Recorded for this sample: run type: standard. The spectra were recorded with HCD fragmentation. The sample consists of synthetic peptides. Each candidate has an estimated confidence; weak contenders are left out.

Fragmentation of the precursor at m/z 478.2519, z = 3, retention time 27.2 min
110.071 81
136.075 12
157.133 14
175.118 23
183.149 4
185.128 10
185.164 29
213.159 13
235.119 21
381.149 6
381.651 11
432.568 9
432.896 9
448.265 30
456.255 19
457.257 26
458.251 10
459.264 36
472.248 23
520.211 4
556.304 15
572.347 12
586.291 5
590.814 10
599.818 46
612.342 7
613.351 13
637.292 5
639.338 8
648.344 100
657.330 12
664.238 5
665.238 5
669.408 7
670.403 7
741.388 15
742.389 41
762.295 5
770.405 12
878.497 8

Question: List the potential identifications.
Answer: HPSSEPALRPWR, confident, 99%

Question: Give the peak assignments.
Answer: y11(2+) = 648.344, imm(H) = 110.071, y10(2+) = 599.818, y7(2+) = 448.265, p-18(3+) = 472.248, y1 = 175.118, b2 = 235.119, y9(2+) = 556.304, AL-28 internal = 157.133, y10-18(2+) = 590.814, y3 = 458.251, AL internal = 185.128, y11(3+) = 432.568, y11-18(2+) = 639.338, y7-17 = 878.497, b5-18 = 520.211